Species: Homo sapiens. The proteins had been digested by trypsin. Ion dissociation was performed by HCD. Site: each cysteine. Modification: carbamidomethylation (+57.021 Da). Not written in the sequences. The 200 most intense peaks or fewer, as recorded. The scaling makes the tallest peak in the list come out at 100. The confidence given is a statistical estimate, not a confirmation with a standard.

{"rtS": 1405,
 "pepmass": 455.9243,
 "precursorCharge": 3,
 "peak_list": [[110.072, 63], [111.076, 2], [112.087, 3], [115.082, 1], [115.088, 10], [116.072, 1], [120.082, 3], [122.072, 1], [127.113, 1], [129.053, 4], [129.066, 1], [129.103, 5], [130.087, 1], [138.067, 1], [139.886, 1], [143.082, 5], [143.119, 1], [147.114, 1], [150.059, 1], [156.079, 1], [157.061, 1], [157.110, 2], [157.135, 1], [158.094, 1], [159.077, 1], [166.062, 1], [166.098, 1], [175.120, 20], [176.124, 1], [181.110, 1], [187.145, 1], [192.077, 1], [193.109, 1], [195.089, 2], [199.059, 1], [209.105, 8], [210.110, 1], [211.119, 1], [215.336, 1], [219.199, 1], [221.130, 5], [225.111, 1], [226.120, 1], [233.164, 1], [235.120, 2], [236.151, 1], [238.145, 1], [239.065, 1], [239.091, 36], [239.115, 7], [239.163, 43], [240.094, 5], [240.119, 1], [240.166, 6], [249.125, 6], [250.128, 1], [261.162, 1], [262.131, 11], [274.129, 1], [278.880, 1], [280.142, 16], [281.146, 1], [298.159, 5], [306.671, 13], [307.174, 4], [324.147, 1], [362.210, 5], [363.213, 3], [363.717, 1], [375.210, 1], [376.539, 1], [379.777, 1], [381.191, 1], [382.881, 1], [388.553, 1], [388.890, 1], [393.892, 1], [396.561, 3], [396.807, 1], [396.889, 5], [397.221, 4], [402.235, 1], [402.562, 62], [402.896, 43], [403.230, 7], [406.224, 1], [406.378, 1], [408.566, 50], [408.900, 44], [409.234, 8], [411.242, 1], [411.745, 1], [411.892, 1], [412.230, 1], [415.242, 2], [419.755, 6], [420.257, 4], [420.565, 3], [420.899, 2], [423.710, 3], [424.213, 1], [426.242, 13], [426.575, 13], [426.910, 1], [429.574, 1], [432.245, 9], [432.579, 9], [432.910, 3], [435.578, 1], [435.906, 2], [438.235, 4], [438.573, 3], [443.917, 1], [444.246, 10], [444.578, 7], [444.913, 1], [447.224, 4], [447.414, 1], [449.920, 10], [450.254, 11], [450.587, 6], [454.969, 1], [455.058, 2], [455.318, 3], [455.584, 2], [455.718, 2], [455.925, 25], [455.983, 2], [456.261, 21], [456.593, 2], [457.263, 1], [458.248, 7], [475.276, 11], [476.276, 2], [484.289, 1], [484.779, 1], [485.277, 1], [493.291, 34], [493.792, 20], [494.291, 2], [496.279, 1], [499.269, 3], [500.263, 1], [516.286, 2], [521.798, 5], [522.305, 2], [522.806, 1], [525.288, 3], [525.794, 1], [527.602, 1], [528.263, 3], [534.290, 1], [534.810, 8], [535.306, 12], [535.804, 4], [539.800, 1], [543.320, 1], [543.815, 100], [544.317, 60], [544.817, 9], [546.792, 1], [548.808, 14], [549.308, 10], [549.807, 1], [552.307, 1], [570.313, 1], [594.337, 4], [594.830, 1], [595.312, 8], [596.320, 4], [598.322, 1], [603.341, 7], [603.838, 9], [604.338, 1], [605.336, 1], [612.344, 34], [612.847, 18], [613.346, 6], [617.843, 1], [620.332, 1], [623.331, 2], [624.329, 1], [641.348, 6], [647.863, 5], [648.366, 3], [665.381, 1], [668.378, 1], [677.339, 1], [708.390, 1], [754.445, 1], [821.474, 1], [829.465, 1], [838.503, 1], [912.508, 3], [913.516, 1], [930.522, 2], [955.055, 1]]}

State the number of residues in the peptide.
Residues: 12.

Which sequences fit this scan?
AAHTFLIHGSRR (very strong, 99%)

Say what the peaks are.
175.12 [y1], 475.28 [y4], 238.15 [y4++], 306.67 [y5++], 838.50 [y7], 419.76 [y7++], 493.29 [y8++], 543.82 [y9++], 408.57 [y10+++], 647.86 [y11++], 432.25 [y11+++], 143.08 [b2], 280.14 [b3], 381.19 [b4], 528.26 [b5], 641.35 [b6], 157.11 [y1-H2O], 158.09 [y1-NH3], 457.26 [y4-H2O], 458.25 [y4-NH3], 595.31 [y5-NH3], 298.16 [y5-NH3++], 708.39 [y6-NH3], 821.47 [y7-NH3], 411.24 [y7-NH3++], 484.29 [y8-H2O++], 484.78 [y8-NH3++], 534.81 [y9-H2O++], 535.31 [y9-NH3++], 603.34 [y10-H2O++], 603.84 [y10-NH3++], 262.13 [b3-H2O], 623.33 [b6-H2O], 115.09 [a2], 500.26 [a5], 613.35 [a6], 449.92 [precursor-H2O+++], 455.93 [precursor+++], 181.11 [AH-CO internal], 195.09 [HG internal], 209.11 [AH internal], 211.12 [HT-CO internal], 221.13 [TF-CO internal], 233.16 [FL-CO internal], 239.12 [HT internal], 249.13 [TF internal], 261.16 [FL internal], 362.21 [TFL internal], 499.27 [HTFL internal], 110.07 [H immonium], 112.09 [R-NH3 immonium], 120.08 [F immonium], 111.08 [H immonium isotope], 176.12 [y1 isotope], 210.11 [AH internal isotope], 240.12 [HT internal isotope], 250.13 [TF internal isotope], 281.15 [b3 isotope], 307.17 [y5++ isotope], 408.90 [y10+++ isotope], 409.23 [y10+++ 2nd isotope], 420.26 [y7++ isotope], 432.58 [y11+++ isotope], 432.91 [y11+++ 2nd isotope], 450.25 [precursor-H2O+++ isotope], 450.59 [precursor-H2O+++ 2nd isotope], 456.26 [precursor+++ isotope], 456.59 [precursor+++ 2nd isotope], 476.28 [y4 isotope], 485.28 [y8-NH3++ isotope], 493.79 [y8++ isotope], 494.29 [y8++ 2nd isotope], 535.80 [y9-NH3++ isotope], 544.32 [y9++ isotope], 544.82 [y9++ 2nd isotope], 596.32 [y5-NH3 isotope], 604.34 [y10-NH3++ isotope], 624.33 [b6-H2O isotope], 648.37 [y11++ isotope]